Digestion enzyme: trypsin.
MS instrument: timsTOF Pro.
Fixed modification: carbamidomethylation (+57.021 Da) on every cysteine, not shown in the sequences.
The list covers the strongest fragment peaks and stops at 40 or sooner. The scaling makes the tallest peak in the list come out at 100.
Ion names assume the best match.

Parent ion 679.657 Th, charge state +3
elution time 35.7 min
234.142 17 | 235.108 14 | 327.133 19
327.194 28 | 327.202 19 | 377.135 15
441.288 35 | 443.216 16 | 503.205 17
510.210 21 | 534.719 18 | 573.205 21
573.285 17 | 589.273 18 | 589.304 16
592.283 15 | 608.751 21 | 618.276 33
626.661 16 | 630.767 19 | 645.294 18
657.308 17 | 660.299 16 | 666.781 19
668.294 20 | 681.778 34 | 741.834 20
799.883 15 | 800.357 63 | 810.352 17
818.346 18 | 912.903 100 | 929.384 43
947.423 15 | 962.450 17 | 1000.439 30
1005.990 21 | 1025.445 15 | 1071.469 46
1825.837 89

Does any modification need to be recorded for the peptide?
The answer is no.

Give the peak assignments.
y2 +SK = 234.14 | y8 = 800.36 | y9 +E = 929.38 | y10 +A = 1000.44 | y11 +A = 1071.47 | y13²⁺ +TY = 668.29 | y14²⁺ +F = 741.83 | y18²⁺ = 912.90 | y19²⁺ +V = 962.45 | b4 = 327.20

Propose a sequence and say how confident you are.
LVGGIDFTYAAEGDGHEASK (99%)

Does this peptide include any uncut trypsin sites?
Zero.

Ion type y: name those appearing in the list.
y2, y8, y9, y10, y11, y13, y14, y18 and y19.

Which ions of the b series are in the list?
b4.